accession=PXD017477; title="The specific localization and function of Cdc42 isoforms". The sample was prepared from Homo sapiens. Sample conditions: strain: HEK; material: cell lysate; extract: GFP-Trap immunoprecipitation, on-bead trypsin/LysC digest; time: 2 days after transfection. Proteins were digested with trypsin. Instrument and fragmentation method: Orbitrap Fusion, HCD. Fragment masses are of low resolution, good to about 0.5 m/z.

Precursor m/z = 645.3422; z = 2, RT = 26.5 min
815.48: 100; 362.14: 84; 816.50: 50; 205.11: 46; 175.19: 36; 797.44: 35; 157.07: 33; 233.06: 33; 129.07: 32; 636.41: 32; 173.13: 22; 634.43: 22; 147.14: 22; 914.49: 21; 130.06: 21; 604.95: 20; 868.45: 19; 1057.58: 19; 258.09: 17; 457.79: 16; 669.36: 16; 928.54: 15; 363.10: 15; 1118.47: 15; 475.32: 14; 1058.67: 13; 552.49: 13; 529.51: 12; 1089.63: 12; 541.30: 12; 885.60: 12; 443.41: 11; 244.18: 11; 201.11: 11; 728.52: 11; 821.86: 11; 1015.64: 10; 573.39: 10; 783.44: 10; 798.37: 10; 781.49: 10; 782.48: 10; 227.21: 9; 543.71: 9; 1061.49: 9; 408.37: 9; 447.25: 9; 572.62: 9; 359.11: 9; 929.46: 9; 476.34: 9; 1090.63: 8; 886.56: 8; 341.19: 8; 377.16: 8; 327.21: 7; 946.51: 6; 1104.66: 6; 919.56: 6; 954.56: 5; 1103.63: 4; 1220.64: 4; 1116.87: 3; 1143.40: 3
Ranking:
1. TMEIPKDSLQK	0.99
Modifications: none | Molecular formula: C55H96N14O19S | Theoretical neutral mass: 1288.6697 Da | Mass error: +0.1 ppm | Backbone bonds with an ion: 5 of 10 | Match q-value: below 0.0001 | From protein: Acyl-CoA dehydrogenase family member 10 (ACAD10, Q6JQN1) | Position in protein: 262-272 | Organism: Homo sapiens | Precursor neutral mass: 1288.670 Da
Explained peaks:
815.48	y7
362.14	b3
816.50	y7 13C
205.11	a2
797.44	b7-H2O
233.06	b2
129.07	y1-H2O
636.41	precursor-H2O++
147.14	y1
1057.58	y9
258.09	y2-NH3
928.54	y8
363.10	b3 13C
475.32	y4 or b4
1058.67	y9 13C
529.51	y9++
1015.64	b9
408.37	y7++ or b7++
447.25	a4
929.46	y8 13C